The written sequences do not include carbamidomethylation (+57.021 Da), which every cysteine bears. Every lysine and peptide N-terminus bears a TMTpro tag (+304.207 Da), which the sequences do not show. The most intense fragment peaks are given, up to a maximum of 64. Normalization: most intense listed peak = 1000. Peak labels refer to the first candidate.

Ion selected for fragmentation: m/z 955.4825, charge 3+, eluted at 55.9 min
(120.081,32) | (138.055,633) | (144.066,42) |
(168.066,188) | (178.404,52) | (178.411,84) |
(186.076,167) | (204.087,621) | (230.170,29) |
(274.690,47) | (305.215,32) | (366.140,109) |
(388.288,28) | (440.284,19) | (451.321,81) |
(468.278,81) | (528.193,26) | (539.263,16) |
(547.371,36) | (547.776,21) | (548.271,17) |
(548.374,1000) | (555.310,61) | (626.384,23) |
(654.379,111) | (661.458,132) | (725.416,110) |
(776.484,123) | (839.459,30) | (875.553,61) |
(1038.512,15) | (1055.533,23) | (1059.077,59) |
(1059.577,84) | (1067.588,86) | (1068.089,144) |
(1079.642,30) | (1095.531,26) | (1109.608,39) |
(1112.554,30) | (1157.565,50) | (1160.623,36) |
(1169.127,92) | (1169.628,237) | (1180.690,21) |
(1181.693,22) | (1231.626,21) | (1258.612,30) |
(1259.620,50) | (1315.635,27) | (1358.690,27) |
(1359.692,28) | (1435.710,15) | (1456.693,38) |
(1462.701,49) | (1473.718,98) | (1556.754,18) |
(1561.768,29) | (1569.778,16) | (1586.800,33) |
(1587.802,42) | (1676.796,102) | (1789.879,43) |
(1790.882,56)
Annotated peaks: 120.081 imm(F), 138.055 ox HexNAc fragment, 144.066 ox HexNAc fragment, 168.066 ox HexNAc-2H2O, 186.076 ox HexNAc-H2O, 204.087 ox HexNAc, 274.690 y2²⁺, 305.215 tag ion, 366.140 ox HexHexNAc, 440.284 a1, 451.321 y1, 468.278 b1, 528.193 ox Hex2HexNAc, 548.374 y2, 555.310 b2, 626.384 a3, 654.379 b3, 661.458 y3, 725.416 b4, 776.484 y4, 839.459 b5, 875.553 y5, 1038.512 b7-NH3, 1055.533 b7, 1067.588 Y0²⁺, 1068.089 Y0²⁺ 13C, 1079.642 y7, 1095.531 b8-NH3, 1112.554 b8, 1169.127 Y1²⁺, 1169.628 Y1²⁺ 13C, 1180.690 y8, 1181.693 y8 13C, 1231.626 a9, 1259.620 b9, 1358.690 b10, 1359.692 b10 13C, 1456.693 b11-NH3, 1473.718 b11, 1569.778 b12-NH3, 1586.800 b12, 1587.802 b12 13C
Putative IDs:
1. YSVAN(+730.26)DTGFVDIPK (prob. 0.90)
Mods: an N-glycan of composition HexNAc2Hex2 on N5 | Theoretical neutral mass: 2863.4247 Da | Share of listed intensity explained: 84% | Taxon: Homo sapiens | Precursor neutral mass: 2863.426 Da

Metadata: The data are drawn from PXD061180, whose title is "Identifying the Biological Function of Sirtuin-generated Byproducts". Derived from Homo sapiens. Sample details: strain: HCT116; material: cell lysate; extract: soluble fraction after 48-58 °C heat gradient; multiplexed treatments: water control, O-acetyl-ADP-ribose, ADP-ribose, nicotinamide, NAD, AMP (1 mM each). Peptides were produced with trypsin as the protease. MS2 spectra: HCD, acquired on Orbitrap Fusion Lumos.